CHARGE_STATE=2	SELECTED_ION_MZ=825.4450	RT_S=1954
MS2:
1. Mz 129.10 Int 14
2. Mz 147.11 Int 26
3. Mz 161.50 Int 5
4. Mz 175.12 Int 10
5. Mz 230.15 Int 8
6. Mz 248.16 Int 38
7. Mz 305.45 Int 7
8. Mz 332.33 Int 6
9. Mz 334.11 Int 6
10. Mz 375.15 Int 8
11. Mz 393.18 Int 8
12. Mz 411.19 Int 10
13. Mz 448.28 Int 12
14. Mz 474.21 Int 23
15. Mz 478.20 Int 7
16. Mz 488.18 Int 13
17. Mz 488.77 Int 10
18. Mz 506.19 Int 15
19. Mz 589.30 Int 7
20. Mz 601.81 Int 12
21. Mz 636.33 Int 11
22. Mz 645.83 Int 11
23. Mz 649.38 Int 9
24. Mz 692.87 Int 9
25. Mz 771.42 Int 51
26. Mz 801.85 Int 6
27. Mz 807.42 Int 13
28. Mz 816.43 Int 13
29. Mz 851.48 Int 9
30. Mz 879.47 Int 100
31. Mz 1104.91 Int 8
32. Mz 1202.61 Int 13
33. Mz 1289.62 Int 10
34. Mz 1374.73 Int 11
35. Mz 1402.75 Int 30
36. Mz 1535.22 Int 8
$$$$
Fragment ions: 147.11: y1 +K | 248.16: y2 +T | 448.28: y4 +SL | 771.42: y7 +PPE | 649.38: b5 | 879.47: b7 +TE | 488.77: b8(2+) +P | 1202.61: b10 +PE | 601.81: b10(2+) | 1402.75: b12 +SL | 129.10: y1-H2O | 230.15: y2-H2O | 636.33: b11-H2O(2+) | 692.87: b12-H2O(2+) | 816.43: prec-H2O(2+) | 411.19: internal-PPES
Sequences that fit:
  RLHEITEPPESLTK - 0.90
Chemical formula: C72H120N20O24
Theoretical neutral mass: 1648.8784 Da
Precursor error: -1.8 ppm
Cleavages seen: 6 of 13
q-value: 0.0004
Protein match: Transcriptional regulator, LuxR family (Pden_0786, A1B054)
Residues: 132-145
Organism: Paracoccus denitrificans
Residues whose order the peaks leave open: R1-I5, T6-E7, P9-E10, S11-L12

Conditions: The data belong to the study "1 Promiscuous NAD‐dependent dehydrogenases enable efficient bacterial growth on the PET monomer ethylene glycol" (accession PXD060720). Organism(s): Paracoccus denitrificans SD1. The sample: material: cells. The enzyme used for digestion was trypsin. MS/MS on Orbitrap Exploris 480, fragmentation by HCD.